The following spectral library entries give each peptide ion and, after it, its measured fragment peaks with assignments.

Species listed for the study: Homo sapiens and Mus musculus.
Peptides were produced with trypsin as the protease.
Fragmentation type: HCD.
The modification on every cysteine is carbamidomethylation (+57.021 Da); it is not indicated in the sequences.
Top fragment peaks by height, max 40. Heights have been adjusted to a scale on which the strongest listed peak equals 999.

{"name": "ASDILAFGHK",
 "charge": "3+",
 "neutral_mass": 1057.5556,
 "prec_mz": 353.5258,
 "mass_to_charge": [110.071, 120.081, 129.102, 130.086, 131.081, 142.122, 143.117, 147.112, 169.133, 187.089, 187.144, 195.087, 197.128, 198.128, 201.123, 203.067, 203.121, 215.139, 217.136, 231.116, 233.165, 240.135, 242.186, 245.131, 260.197, 274.103, 276.169, 284.171, 316.150, 317.218, 341.193, 344.200, 359.265, 488.262, 490.305, 492.303, 551.331, 559.295, 603.389, 672.378],
 "int": [48, 145, 181, 88, 35, 26, 61, 213, 45, 22, 999, 22, 26, 19, 58, 20, 83, 144, 27, 181, 32, 27, 31, 48, 303, 23, 29, 31, 20, 22, 28, 57, 81, 41, 406, 25, 28, 75, 101, 54],
 "ion": ["imm H", "imm F", "y1-H2O+", "y1-NH3+", "a2+", "", "", "y1+", "", "", "", "", "", "", "", "", "", "", "", "", "", "", "", "", "", "b3+", "", "y2+", "int. SDI", "", "y3+", "", "", "y4+", "", "", "", "y5+", "", "y6+"]}
ID confidence: 99%

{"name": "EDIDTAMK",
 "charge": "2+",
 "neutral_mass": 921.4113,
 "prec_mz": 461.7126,
 "mass_to_charge": [110.072, 129.102, 130.086, 136.076, 147.113, 173.092, 175.119, 181.061, 199.071, 201.123, 217.082, 227.065, 229.118, 245.077, 270.109, 278.152, 288.120, 294.144, 312.156, 340.148, 349.190, 409.174, 426.209, 450.238, 473.569, 517.247, 525.277, 538.215, 542.303, 545.304, 547.256, 554.270, 565.263, 644.371, 653.344, 678.347, 722.360, 731.406, 740.368, 793.381],
 "int": [182, 446, 306, 185, 694, 132, 216, 197, 231, 170, 200, 255, 75, 147, 184, 393, 150, 125, 228, 67, 246, 82, 174, 439, 66, 101, 152, 110, 169, 382, 192, 118, 999, 164, 89, 280, 99, 166, 147, 167],
 "ion": ["", "y1-H2O+", "y1-NH3+", "", "y1+", "int. TA", "", "", "", "int. DI-CO", "a2+", "b2-H2O+", "int. DI", "b2+", "int. DTA-H2O", "y2+", "int. DTA", "", "", "b3-H2O+", "y3+", "", "", "y4+", "", "", "", "", "", "", "y5-H2O+", "", "y5+", "", "", "y6+", "", "", "", "y7+"]}
ID confidence: 99%

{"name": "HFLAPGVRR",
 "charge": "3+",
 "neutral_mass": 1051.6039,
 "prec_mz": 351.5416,
 "mass_to_charge": [110.071, 120.081, 147.112, 161.149, 175.119, 233.163, 261.163, 284.172, 285.135, 292.685, 328.203, 342.589, 384.745, 458.282, 587.355, 588.347],
 "int": [999, 149, 104, 98, 106, 130, 111, 142, 175, 295, 211, 108, 354, 557, 179, 133],
 "ion": ["imm H", "imm F", "", "", "y1+", "", "", "y5-NH3++", "b2+", "y5++", "y6++", "", "y7++", "y8++", "", ""]}
ID confidence: 99%

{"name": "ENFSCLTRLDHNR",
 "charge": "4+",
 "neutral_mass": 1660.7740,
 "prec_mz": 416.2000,
 "mass_to_charge": [110.071, 120.081, 133.043, 175.119, 181.060, 207.112, 209.056, 213.613, 226.081, 245.092, 246.127, 248.069, 289.163, 304.496, 328.128, 342.196, 375.431, 389.532, 389.862, 395.536, 405.721, 424.546, 426.220, 447.732, 456.244, 486.266, 504.278, 512.785, 518.764, 575.299, 584.287, 592.800, 627.317, 627.810, 636.316, 654.331, 714.848, 718.356, 759.382, 846.422],
 "int": [58, 999, 127, 102, 160, 82, 117, 77, 124, 95, 110, 110, 67, 55, 159, 73, 56, 111, 223, 192, 86, 116, 307, 93, 644, 67, 57, 686, 58, 76, 54, 511, 58, 92, 478, 56, 53, 61, 82, 70],
 "ion": ["imm H", "imm F", "imm C(cam)", "y1+", "", "", "", "y3++", "b2-H2O+", "", "", "int. SC", "y2+", "y7+++", "", "y8+++", "", "", "", "y9+++", "y6++", "y10+++", "y3+", "y7-NH3++", "y7++", "int. TRLD", "", "y8++", "", "", "y9-NH3++", "y9++", "y10-H2O++", "", "y10++", "y5+", "", "", "", ""]}
ID confidence: 99%

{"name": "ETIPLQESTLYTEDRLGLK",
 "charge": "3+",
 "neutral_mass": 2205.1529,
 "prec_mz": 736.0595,
 "mass_to_charge": [110.071, 129.102, 136.076, 136.546, 138.510, 147.113, 183.148, 201.124, 211.144, 213.087, 231.098, 271.594, 298.382, 302.148, 326.172, 361.355, 514.716, 621.667, 670.819, 698.382, 708.355, 762.908, 763.392, 817.926, 818.414, 826.379, 826.923, 874.472, 883.468, 922.986, 931.513, 932.001, 932.481, 1005.445, 1094.587],
 "int": [162, 312, 143, 107, 111, 258, 300, 153, 132, 388, 257, 104, 106, 100, 126, 97, 114, 469, 111, 124, 142, 193, 141, 156, 168, 113, 413, 152, 437, 126, 194, 999, 532, 141, 255],
 "ion": ["", "y1-H2O+", "imm Y", "", "", "y1+", "int. IP-CO", "", "int. IP", "b2-H2O+", "b2+", "", "", "", "b3-H2O+", "", "", "y16+++", "", "y12++", "", "y13++", "", "y14-H2O++", "y14-NH3++", "", "y14++", "y15-H2O++", "y15++", "y16-H2O++", "y8+", "y16++", "", "", "y9+"]}
ID confidence: 99%